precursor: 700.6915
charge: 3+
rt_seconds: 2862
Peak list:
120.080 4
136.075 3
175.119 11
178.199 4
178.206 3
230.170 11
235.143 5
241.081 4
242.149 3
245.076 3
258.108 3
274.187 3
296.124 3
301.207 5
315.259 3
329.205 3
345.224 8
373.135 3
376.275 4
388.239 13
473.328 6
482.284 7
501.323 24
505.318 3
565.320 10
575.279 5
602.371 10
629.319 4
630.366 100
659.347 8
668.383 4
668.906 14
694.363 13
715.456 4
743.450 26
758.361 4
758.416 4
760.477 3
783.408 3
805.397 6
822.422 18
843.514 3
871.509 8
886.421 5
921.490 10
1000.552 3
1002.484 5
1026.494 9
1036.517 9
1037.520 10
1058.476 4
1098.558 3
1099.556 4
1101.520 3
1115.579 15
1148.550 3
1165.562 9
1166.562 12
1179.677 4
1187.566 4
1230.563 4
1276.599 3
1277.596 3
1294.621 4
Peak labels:
175.119	y1 +R
274.187	y2 +V
345.224	y3 +A
482.284	y4 +H
629.319	y5 +M[Oxidation]
758.361	y6 +E
886.421	y7 +Q
301.207	b1 +[TMT6plex]-A
388.239	b2 +S
501.323	b3 +L
630.366	b4 +E
743.450	b5 +L
871.509	b6 +Q
1000.552	b7 +E
1115.579	b8 +D
565.320	y5-CH4SO
694.363	y6-CH4SO
822.422	y7-CH4SO
921.490	y8-CH4SO
1036.517	y9-CH4SO
1165.562	y10-CH4SO
1098.558	b8-NH3
473.328	a3
602.371	a4
715.456	a5
843.514	a6
242.149	int. LQ
245.076	int. ED
258.108	int. QE
373.135	int. QED
230.170	tag ion
1037.520	y9-CH4SO 13C
1099.556	b8-NH3 13C
1166.562	y10-CH4SO 13C
Candidate: [TMT6plex]-ASLELQEDVQEM[Oxidation]HAVR
Certainty: almost certain
Competing matches: none
Elemental formula: C85[13C]4H147N24[15N]O31S; Calculated monoisotopic mass: 2099.0520 Da; Precursor error: +0.3 ppm; Matched intensity: 74%; Cleavages seen: 15 of 15; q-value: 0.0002; Source protein: 5-aminolevulinate synthase, non-specific, mitochondrial (Alas1, Q8VC19); Protein's organism: Mus musculus; Measured neutral mass: 2099.053 Da; Order not fixed by the main ion series: none

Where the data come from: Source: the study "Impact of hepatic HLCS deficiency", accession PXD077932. Species of origin: Mus musculus. Digested with trypsin. Spectra were acquired by HCD fragmentation; the instrument was Orbitrap Fusion Lumos.